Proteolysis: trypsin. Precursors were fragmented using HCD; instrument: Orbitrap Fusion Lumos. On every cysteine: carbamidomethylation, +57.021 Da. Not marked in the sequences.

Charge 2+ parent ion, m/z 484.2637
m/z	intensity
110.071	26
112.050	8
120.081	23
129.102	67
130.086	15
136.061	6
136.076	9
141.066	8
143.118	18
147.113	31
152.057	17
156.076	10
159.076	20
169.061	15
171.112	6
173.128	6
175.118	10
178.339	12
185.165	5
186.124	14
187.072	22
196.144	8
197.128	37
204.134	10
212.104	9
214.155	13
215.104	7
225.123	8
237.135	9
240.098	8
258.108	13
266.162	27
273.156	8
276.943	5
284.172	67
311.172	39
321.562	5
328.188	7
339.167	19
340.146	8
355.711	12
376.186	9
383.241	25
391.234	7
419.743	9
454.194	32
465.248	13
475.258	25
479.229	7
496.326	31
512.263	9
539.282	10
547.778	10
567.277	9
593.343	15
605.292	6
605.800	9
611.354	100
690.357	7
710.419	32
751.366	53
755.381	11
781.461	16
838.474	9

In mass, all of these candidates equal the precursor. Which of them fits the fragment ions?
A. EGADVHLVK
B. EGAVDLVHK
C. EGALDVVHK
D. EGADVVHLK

Answer: B, EGAVDLVHK.

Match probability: 99%
Ion assignments:
611.354	y5
129.102	y1-H2O
284.172	y2
710.419	y6
454.194	b5-H2O
147.113	y1
496.326	y4
266.162	y2-H2O
110.071	immonium H
383.241	y3
475.258	prec-H2O^2+
187.072	b2
159.076	a2
339.167	b4-H2O
143.118	int(AV-CO)
781.461	y7
130.086	y1-NH3
593.343	y5-H2O
169.061	b2-H2O
465.248	int(DLVH)
258.108	b3
355.711	y6^2+
237.135	int(VH)
419.743	y8^2+
567.277	b6-H2O
838.474	y8
240.098	b3-H2O
391.234	y7^2+
215.104	int(VD)
328.188	int(VDL)
171.112	int(AV)